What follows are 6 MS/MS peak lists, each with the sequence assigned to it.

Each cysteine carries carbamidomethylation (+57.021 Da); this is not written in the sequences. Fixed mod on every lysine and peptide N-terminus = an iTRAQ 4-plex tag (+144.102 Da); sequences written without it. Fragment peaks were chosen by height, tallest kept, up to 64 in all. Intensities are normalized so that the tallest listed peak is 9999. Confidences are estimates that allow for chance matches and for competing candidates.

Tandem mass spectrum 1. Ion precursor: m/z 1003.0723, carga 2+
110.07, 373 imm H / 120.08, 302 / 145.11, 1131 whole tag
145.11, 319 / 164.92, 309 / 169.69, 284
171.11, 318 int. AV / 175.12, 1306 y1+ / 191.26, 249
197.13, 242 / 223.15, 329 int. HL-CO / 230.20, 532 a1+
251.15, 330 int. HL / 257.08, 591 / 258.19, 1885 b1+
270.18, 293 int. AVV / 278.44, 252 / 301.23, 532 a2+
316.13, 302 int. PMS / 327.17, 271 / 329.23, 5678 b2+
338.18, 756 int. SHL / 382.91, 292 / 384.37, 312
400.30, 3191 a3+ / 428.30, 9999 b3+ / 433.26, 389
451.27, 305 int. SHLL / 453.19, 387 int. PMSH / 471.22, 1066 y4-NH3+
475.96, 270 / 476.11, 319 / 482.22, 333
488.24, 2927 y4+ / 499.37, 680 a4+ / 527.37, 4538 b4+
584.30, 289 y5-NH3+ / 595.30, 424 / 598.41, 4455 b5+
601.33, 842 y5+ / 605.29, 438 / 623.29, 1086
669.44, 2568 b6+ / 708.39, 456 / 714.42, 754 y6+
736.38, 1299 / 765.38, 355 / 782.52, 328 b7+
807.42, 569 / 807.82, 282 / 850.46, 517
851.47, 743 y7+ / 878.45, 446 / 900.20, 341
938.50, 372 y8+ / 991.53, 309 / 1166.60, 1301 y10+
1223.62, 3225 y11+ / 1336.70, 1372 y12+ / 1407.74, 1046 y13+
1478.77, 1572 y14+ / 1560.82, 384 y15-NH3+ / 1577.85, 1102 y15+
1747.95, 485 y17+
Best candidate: LAVVAALGPMSHLLPSER
Chance of being right: 99%

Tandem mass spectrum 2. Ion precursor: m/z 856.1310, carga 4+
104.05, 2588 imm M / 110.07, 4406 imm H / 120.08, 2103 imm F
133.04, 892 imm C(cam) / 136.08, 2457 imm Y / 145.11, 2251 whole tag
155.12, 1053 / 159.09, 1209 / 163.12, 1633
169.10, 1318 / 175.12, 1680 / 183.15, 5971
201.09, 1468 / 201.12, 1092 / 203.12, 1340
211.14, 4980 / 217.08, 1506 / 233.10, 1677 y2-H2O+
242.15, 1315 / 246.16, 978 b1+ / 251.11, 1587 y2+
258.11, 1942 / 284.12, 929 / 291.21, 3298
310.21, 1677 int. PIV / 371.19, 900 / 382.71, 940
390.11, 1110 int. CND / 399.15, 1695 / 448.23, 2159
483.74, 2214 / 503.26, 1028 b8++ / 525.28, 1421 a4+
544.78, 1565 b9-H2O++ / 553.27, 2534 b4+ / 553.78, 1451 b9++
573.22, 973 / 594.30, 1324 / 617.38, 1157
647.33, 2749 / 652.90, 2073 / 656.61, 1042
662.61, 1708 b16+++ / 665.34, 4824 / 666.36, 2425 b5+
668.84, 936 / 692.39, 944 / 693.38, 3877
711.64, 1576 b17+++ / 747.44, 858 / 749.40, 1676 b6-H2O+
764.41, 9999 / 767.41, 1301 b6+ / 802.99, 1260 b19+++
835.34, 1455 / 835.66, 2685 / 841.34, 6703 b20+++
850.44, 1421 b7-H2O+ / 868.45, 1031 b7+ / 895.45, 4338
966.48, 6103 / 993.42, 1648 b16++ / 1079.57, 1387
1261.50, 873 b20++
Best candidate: TSGYLTTHTYCCSHGDFCNDINLPIVMT
Chance of being right: 90%

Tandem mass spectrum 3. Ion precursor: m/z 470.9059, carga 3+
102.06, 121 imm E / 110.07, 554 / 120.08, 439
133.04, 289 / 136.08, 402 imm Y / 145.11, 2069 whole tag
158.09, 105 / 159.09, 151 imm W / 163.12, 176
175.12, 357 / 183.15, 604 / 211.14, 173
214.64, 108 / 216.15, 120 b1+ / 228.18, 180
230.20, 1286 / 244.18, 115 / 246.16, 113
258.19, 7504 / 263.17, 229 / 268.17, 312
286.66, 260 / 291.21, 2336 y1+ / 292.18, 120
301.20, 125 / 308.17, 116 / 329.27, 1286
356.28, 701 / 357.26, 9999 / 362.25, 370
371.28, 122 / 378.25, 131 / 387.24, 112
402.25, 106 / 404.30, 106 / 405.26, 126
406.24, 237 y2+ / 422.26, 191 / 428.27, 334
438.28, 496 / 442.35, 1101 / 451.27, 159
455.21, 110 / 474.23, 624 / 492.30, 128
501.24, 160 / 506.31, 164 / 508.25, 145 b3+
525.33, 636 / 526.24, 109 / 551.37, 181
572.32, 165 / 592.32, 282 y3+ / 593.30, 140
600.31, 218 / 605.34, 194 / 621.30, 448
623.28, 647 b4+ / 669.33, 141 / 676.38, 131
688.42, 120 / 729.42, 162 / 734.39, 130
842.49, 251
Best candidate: AYEDVPWDK
Chance of being right: 90%

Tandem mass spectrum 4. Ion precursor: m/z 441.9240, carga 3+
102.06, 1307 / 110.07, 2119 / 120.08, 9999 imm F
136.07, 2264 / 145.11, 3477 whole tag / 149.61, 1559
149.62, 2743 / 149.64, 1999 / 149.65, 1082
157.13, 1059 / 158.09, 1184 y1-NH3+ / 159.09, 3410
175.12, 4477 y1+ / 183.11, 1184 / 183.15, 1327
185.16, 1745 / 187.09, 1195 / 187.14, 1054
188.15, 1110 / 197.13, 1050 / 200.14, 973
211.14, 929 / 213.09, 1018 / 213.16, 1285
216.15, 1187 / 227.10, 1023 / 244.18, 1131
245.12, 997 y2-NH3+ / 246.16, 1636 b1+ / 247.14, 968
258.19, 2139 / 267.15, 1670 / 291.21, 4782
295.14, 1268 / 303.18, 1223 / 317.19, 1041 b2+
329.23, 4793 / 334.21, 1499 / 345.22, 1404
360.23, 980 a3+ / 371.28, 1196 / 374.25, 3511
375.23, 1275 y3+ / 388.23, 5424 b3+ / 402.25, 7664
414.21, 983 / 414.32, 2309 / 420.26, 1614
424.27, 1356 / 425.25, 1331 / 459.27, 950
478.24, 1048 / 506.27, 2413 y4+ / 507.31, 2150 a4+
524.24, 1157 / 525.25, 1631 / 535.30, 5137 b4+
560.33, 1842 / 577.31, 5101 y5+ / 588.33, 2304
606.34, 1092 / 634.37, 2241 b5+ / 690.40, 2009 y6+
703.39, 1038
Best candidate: TAAFVLAMLSR
Chance of being right: 99%

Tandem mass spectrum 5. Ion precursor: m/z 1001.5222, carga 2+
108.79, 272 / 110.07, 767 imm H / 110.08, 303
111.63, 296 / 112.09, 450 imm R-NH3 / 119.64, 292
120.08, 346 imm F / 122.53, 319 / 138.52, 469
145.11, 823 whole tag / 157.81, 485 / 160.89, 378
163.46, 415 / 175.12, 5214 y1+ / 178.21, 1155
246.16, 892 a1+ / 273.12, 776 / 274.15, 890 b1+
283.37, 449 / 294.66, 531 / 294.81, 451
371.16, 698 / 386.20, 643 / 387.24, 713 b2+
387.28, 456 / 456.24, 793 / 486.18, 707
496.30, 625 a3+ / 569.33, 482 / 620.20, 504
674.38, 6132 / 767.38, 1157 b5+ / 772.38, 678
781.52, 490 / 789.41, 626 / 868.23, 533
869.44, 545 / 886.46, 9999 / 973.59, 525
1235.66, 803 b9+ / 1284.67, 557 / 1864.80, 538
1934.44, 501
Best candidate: ELHQDIEILSQTFER
Chance of being right: 90%

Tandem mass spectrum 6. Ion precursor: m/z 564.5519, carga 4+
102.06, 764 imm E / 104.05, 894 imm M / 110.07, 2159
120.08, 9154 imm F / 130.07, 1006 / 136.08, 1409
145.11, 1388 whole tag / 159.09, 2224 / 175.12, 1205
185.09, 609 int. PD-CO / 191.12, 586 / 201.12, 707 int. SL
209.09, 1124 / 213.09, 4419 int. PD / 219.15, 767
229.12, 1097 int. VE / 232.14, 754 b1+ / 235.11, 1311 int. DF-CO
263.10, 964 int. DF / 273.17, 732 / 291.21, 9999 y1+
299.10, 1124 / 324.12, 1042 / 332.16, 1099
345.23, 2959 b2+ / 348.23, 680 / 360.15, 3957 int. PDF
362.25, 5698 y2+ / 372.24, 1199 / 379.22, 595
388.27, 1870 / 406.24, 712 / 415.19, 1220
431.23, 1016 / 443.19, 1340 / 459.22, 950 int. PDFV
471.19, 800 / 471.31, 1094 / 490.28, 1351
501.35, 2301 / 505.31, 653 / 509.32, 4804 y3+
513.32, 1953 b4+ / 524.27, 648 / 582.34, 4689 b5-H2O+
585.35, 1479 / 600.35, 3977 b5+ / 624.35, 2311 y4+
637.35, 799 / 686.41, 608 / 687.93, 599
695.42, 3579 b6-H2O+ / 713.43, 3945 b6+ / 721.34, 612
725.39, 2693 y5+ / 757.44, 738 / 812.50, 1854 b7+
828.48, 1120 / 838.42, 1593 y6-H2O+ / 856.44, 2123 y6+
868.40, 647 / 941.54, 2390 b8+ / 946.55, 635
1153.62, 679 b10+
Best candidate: SLPASLVEPDFVMTDFAK
Chance of being right: 99%

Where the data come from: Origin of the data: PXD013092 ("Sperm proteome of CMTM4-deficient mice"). Organism of origin: Mus musculus. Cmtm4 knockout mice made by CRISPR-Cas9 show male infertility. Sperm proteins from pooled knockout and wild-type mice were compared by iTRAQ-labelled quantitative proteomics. Recorded for this sample: material: sperm; itraq mix: Cmtm4 knockout and wild type. Protease: trypsin. The instrument used was Q Exactive.